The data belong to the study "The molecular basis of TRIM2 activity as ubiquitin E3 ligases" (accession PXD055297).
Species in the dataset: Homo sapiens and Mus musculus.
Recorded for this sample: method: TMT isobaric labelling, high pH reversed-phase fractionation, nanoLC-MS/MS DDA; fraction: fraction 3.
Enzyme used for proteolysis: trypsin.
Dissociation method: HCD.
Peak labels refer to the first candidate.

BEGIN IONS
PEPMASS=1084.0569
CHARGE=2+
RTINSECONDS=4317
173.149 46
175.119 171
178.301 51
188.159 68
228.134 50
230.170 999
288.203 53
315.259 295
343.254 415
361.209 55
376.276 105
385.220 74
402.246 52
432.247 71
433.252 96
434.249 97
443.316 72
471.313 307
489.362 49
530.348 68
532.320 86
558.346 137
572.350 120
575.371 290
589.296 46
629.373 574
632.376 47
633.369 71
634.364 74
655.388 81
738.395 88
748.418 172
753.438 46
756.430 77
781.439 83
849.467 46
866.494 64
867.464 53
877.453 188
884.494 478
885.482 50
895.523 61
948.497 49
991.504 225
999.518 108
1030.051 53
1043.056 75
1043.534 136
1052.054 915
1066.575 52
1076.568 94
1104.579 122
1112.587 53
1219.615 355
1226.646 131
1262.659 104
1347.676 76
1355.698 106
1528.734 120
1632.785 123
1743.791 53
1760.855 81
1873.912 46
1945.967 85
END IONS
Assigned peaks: y1 = 175.119 | whole tag = 230.170 | y2 = 288.203 | a1 = 315.259 | b1 = 343.254 | y3-NH3 = 385.220 | y3 = 402.246 | a2 = 443.316 | b2 = 471.313 | a3 = 530.348 | b3 = 558.346 | y5 = 572.350 | y6-CH4SO = 655.388 | b4 = 748.418 | a5 = 849.467 | b5 = 877.453 | y8-CH4SO = 884.494 | y8 = 948.497 | b6 = 991.504 | y9-CH4SO = 999.518 | precursor-CH4SO++ = 1052.054 | b7 = 1104.579 | b8 = 1219.615 | y11-CH4SO = 1226.646 | b9 = 1347.676 | y12-CH4SO = 1355.698 | y15-CH4SO = 1760.855
Candidates, best first:
  (tmt)-LQSW(kyn)ENLDQTM(ox)GLNLR (prob. 0.90)
Modified residues: a TMT 6/10/11-plex tag on the N-terminus, oxidation to kynurenine on W4 and oxidation on M11
Calculated mass: 2166.0942 Da
Error: +2.3 ppm
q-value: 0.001
Source protein: Mitotic spindle assembly checkpoint protein MAD1 (Mad1l1, Q9WTX8)
Protein positions: 314-329
Species: Mus musculus
Measured neutral mass: 2166.099 Da